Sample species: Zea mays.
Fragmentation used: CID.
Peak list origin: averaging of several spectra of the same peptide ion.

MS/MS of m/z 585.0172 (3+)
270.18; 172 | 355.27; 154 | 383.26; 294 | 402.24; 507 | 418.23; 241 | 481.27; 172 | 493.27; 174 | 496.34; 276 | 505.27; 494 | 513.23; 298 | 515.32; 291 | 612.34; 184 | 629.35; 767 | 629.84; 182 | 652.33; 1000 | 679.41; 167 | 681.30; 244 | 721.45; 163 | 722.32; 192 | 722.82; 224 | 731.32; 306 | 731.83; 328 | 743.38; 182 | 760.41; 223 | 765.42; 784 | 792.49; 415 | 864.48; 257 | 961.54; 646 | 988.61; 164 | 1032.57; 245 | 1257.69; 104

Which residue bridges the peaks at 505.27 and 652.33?
Gap: 147.06 | Match: phenylalanine (F) | Residue mass: 147.07

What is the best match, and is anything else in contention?
VLGIIPQAPVLFSGSVR
Estimated confidence: 0.99

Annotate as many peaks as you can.
b3 270.18
a4 355.27
b4 383.26
y4 418.23
y9(2+) 481.27
internal PQAPV 493.27
b5 496.34
y5 505.27
y12(2+) 629.35
y6 652.33
b7 721.45
y7 765.42
b8 792.49
y8 864.48
y9 961.54
b10 988.61
y10 1032.57
y12 1257.69

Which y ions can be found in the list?
y4, y5, y6, y7, y8, y9, y10 and y12.

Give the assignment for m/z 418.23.
That peak, m/z 418.23, is y4: the last 4 residues (GSVR), charge 1+.

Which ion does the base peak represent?
Peak m/z 652.33 -> y6: the last 6 residues (FSGSVR), charge 1+.